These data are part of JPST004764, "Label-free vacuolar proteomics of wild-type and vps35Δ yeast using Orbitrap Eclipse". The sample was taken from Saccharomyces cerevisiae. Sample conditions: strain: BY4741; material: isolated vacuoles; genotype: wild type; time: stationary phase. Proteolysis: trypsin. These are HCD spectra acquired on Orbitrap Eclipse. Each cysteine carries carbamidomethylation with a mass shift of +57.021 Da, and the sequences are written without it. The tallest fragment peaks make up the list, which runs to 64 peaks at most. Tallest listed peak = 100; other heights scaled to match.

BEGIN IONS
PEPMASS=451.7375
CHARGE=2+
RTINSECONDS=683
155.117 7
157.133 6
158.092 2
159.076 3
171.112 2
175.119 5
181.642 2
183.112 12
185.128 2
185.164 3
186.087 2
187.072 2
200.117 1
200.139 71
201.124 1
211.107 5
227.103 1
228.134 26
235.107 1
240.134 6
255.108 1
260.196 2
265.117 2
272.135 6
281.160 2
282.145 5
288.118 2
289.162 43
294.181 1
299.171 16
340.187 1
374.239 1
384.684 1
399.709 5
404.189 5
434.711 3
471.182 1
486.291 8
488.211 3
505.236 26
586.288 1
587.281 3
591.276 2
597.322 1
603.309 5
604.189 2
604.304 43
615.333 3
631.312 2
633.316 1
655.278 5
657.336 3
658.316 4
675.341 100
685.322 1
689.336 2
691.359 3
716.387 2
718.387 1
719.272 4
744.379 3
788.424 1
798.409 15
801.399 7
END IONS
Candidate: NLAVTDNR
Estimated confidence: confident, 99%
Calculated monoisotopic mass: 901.4617 Da
Error: -1.4 ppm
Explained intensity: 77%
Protein: ATP-dependent bile acid permease (YBT1, P32386)
Neutral mass: 901.460 Da
Order not shown by the fragments: none
Interpreted peaks: 157.13 [int(LA-CO)]; 158.09 [y1-NH3]; 171.11 [int(AV)]; 175.12 [y1]; 183.11 [int(VT-H2O)]; 185.13 [int(LA)]; 200.14 [a2]; 201.12 [int(VT)]; 211.11 [b2-NH3]; 228.13 [b2]; 272.14 [y2-NH3]; 281.16 [b3-H2O]; 282.15 [b3-NH3]; 289.16 [y2]; 299.17 [b3]; 404.19 [y3]; 488.21 [y4-NH3]; 505.24 [y4]; 586.29 [y5-H2O]; 587.28 [y5-NH3]; 604.30 [y5]; 657.34 [y6-H2O]; 658.32 [y6-NH3]; 675.34 [y6]; 788.42 [y7]